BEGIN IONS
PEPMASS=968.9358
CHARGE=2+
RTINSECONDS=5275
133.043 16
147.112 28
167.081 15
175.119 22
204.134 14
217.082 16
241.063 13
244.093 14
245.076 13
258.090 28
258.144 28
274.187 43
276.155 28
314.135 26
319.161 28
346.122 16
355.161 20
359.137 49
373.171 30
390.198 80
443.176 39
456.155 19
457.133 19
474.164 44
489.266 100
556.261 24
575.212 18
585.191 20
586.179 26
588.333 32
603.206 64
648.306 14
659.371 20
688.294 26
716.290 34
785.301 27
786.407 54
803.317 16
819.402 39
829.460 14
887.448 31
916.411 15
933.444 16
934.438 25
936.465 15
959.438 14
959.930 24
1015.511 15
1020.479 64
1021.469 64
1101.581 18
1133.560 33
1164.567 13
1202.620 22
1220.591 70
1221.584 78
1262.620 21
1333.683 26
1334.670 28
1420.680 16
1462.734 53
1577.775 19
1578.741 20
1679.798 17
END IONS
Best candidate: C[+57.0215]PTDELSLSNC[+57.0215]AVVNEK at M+1 (favoured, 65%); alternatively C[+57.0215]PTDELSLSN[+0.9840]C[+57.0215]AVVNEK (outside chance, 20%)
Protein: Vesicle-fusing ATPase (Nsf, P46460); Neutral mass: 1935.857 Da (M+1 peak)
Assigned peaks for the leading candidate: 147.112 (y1) | 276.155 (y2) | 390.198 (y3) | 489.266 (y4) | 588.333 (y5) | 659.371 (y6) | 819.402 (y7) | 933.444 (y8) | 1020.479 (y9) | 1133.560 (y10) | 1220.591 (y11) | 1333.683 (y12) | 258.090 (b2) | 359.137 (b3) | 474.164 (b4) | 603.206 (b5) | 716.290 (b6) | 803.317 (b7) | 916.411 (b8) | 258.144 (y2-H2O) | 373.171 (y3-NH3) | 456.155 (b4-H2O) | 585.191 (b5-H2O) | 133.043 (a1) | 575.212 (a5) | 688.294 (a6) | 959.438 (precursor-H2O 2+) | 959.930 (precursor-NH3 2+) | 217.082 (TD internal) | 244.093 (NE internal) | 245.076 (DE internal) | 314.135 (PTD internal) | 346.122 (TDE internal) | 443.176 (PTDE internal) | 556.261 (PTDEL internal)

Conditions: Organism: Mus musculus. Sample conditions: genotype: wild type. enzyme=trypsin. Setup: Q Exactive Plus, HCD.